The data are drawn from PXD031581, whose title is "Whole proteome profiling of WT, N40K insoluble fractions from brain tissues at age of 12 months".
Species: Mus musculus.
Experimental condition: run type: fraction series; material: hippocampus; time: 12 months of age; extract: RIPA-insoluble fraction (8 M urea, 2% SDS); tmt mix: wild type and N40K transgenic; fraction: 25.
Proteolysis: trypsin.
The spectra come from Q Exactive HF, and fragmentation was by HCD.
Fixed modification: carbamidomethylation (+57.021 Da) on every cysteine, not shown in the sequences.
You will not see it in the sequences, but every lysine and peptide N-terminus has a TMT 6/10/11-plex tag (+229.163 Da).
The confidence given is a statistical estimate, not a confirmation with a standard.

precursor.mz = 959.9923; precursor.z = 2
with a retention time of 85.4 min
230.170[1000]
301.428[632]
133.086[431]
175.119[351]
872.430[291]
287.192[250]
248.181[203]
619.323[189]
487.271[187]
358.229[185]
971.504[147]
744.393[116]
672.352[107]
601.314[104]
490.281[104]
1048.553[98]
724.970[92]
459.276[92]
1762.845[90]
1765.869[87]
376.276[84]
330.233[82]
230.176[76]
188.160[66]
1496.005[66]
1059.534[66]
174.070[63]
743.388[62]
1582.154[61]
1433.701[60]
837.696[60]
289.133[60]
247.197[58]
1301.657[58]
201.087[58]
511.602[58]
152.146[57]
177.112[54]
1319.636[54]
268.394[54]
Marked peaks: 175.12 [y1], 490.28 [y4], 619.32 [y5], 287.19 [b1], 358.23 [b2], 487.27 [b3], 601.31 [b5], 672.35 [b6], 743.39 [b7], 872.43 [b8], 971.50 [b9], 289.13 [y2-NH3], 330.23 [a2], 459.28 [a3], 230.17 [cleaved tag]
Rank 1: GAEGGAAEVSLEEALMR
Match confidence: firm
Not ruled out: none found
PTMs: only the fixed ones; Molecular formula: C77[13C]4H136N21[15N]O29S; Calculated monoisotopic mass: 1917.9669 Da; Precursor error: +1.6 ppm; Bond coverage: 11 of 16; Measured neutral mass: 1917.970 Da; Stretches of unproven order: S10-E12, A14-M16